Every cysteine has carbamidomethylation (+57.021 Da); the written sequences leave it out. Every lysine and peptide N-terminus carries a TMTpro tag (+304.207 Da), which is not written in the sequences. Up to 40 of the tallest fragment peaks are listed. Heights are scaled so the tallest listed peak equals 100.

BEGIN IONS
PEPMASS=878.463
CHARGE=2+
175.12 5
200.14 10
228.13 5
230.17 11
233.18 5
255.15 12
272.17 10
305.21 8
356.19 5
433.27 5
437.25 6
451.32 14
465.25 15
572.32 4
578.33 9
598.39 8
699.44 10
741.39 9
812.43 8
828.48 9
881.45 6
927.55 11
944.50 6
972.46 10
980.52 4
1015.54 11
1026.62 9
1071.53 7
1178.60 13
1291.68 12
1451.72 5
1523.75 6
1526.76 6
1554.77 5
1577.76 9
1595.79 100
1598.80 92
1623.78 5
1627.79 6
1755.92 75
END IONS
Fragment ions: {"175.12": "y1 +R", "272.17": "y2 +P", "572.32": "y5 +TAQ", "944.50": "y8 +CVL", "1015.54": "y9 +A", "1178.60": "y10 +Y", "1291.68": "y11 +L", "465.25": "b1 +C", "578.33": "b2 +L", "741.39": "b3 +Y", "812.43": "b4 +A", "972.46": "b5 +C", "1071.53": "b6 +V", "255.15": "y2-NH3", "437.25": "a1", "1755.92": "prec", "305.21": "whole tag"}
Candidate sequences:
1) CLYACVLTAQPR (prob. 99%)
Elemental formula: C70[13C]7H127N19[15N]2O21S2
Matched intensity: 39%
Bond coverage: 9 of 11
Source protein: Elongation factor 2 (LOC103064308, A0A9F2R6G1)
Location: 728-739
Species: Python bivittatus
Neutral mass: 1754.911 Da
Residues whose order the peaks leave open: T8-Q10

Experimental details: The analysed material came from Python bivittatus. The sample: material: heart ventricle tissue; mixed: pooled feeding timepoints (TMT multiplex). The enzyme used for digestion was trypsin. MS/MS acquired on Q Exactive HF-X. Fragment m/z values are singly charged equivalents where a charge could be assigned, and as recorded otherwise.